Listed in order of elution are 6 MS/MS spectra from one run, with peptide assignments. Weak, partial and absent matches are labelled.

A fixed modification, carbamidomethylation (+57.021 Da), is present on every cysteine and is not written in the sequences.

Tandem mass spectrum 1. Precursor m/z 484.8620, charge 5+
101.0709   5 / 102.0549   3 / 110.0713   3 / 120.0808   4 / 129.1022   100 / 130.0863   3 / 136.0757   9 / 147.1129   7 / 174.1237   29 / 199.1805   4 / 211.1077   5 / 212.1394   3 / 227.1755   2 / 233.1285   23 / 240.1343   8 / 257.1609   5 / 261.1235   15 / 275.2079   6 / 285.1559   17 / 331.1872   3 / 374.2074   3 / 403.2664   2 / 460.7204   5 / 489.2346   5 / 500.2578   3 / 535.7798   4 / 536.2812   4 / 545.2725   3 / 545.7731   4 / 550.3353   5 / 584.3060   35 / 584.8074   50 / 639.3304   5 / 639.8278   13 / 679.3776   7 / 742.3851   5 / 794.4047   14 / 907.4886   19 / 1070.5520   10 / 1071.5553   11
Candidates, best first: {"(+26.02)-RRAEDEHLGILGPPIHANVGDK": 0.25}
Matched peaks: immonium E = 102.0549, immonium H = 110.0713, y1-H2O = 129.1022, y1-NH3 = 130.0863, y1 = 147.1129, y8+++ = 285.1559, b7++ = 460.7204, b9++ = 545.7731, b20-NH3++ = 1071.5553

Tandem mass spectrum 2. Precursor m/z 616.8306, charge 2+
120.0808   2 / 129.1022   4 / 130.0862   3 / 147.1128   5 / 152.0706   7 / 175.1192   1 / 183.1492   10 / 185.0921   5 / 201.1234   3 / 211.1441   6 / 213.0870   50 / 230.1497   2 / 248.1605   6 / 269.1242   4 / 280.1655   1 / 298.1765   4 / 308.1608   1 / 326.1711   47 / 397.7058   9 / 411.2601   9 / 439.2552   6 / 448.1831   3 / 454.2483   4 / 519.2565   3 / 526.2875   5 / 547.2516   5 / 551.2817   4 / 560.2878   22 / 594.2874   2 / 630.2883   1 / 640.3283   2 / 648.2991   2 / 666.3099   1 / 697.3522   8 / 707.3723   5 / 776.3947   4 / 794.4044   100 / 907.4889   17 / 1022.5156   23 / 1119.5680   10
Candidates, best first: no peptide assigned

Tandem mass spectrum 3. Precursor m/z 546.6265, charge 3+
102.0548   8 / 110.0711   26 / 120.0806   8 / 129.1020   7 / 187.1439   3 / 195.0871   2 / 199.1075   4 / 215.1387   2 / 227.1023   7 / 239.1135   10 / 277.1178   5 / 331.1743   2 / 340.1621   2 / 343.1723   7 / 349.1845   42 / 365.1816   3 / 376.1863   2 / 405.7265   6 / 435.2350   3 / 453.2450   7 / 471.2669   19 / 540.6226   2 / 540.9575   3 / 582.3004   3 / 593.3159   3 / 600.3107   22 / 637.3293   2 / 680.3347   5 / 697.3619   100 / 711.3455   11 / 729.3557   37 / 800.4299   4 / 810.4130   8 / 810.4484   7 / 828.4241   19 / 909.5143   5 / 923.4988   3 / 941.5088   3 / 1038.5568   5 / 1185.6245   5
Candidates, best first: {"HTTIFEVLPEKAD(-18.01)R": 0.85}
Molecular formula: C74H116N20O22; Bonds covered: 10 of 13; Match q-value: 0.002
Matched peaks: immonium E = 102.0548, immonium H = 110.0711, immonium F = 120.0806, internal TI-CO = 187.1439, internal PE-CO = 199.1075, internal TI = 215.1387, internal PE = 227.1023, b2 = 239.1135, internal FE = 277.1178, b3 = 340.1621, y3 = 343.1723, y6++ = 349.1845, b6++ = 365.1816, internal FEV = 376.1863, y7++ = 405.7265, b4-H2O = 435.2350, b4 = 453.2450, y4 = 471.2669, precursor-H2O+++ = 540.6226, precursor-H2O+++ isotope = 540.9575, b5-H2O = 582.3004, y10++ = 593.3159, b5 = 600.3107, y6-NH3 = 680.3347, y6 = 697.3619, b6-H2O = 711.3455, b6 = 729.3557, a7 = 800.4299, b7-H2O = 810.4130, y7 = 810.4484, b7 = 828.4241, y8 = 909.5143, b8-H2O = 923.4988, b8 = 941.5088, b9 = 1038.5568, y10 = 1185.6245

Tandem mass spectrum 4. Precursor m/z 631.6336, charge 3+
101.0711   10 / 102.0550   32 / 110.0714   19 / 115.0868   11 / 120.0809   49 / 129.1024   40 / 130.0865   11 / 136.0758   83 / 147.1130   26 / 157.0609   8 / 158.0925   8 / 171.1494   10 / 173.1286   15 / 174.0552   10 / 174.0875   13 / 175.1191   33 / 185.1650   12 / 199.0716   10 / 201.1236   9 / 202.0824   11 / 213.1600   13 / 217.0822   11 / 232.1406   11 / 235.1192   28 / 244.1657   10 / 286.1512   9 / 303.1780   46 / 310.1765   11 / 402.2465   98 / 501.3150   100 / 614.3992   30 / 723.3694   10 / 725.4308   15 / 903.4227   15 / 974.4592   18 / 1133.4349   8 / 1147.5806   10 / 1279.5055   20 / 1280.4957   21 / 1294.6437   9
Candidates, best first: {"NSYPHFYD(-18.01)GSEIVVAGR": 0.35, "NSYPHFYDGSE(-18.01)IVVAGR": 0.35, "NSYPHFYDGS(-18.01)EIVVAGR": 0.20}
The doubt is over which residue is modified.
Organism: Mus musculus
Matched peaks for the first candidate: immonium E = 102.0550, immonium H = 110.0714, immonium F = 120.0809, immonium Y = 136.0758, y1-NH3 = 158.0925, a2 = 174.0875, y1 = 175.1191, internal IV-CO = 185.1650, internal SE-H2O = 199.0716, b2 = 202.0824, internal IV = 213.1600, internal SE = 217.0822, y2 = 232.1406, internal PH = 235.1192, y3-NH3 = 286.1512, y3 = 303.1780, y4 = 402.2465, y5 = 501.3150, y6 = 614.3992, y7-H2O = 725.4308, b10-NH3 = 1133.4349, y11 = 1147.5806, b11 = 1279.5055, y12 = 1294.6437

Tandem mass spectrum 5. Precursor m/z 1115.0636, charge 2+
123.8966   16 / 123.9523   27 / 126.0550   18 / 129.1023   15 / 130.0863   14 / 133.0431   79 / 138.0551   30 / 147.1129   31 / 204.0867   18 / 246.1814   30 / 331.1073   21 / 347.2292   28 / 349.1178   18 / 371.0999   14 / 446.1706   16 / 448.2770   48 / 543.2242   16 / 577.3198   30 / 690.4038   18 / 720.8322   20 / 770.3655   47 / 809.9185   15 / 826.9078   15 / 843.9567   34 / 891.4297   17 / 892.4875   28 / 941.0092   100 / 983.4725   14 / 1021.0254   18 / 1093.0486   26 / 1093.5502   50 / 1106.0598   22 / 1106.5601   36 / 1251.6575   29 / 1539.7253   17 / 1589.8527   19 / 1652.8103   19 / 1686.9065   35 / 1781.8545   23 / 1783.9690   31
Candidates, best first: unknown

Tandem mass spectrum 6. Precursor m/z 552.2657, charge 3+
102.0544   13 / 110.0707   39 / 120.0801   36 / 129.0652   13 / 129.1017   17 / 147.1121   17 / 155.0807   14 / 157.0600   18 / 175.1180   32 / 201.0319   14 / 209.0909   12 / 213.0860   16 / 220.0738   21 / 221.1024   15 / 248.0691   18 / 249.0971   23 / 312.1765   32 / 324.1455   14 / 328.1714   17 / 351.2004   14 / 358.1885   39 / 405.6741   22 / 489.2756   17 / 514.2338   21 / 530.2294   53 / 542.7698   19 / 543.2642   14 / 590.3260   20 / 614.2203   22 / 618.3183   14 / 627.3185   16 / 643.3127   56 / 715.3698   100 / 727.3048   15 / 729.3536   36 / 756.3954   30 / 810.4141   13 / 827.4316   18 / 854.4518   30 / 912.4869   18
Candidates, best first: {"CSPDPGLTALLSDH(+15.99)R": 0.70}
Matched peaks: immonium H = 110.0707, y1 = 175.1180, a2 = 220.0738, b2 = 248.0691, y2 = 328.1714, y4 = 530.2294, b6 = 614.2203, y5 = 643.3127, b7 = 727.3048, y6 = 756.3954, y7-NH3 = 810.4141, y7 = 827.4316

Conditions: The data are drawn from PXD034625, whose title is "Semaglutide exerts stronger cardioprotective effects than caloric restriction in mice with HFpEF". The sample under study is from Mus musculus. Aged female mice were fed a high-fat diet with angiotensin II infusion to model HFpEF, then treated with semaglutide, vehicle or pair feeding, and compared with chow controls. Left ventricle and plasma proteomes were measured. Proteins from plasma digested with trypsin, peptides fractionated offline (Dionex Ultimate 3000), separated by Easy-nLC 1200 and measured on Orbitrap Exploris 480 or Q Exactive HF; DDA library runs, DIA for samples. The sample: material: blood plasma. Proteins were subjected to digestion with trypsin. Precursors were fragmented using HCD.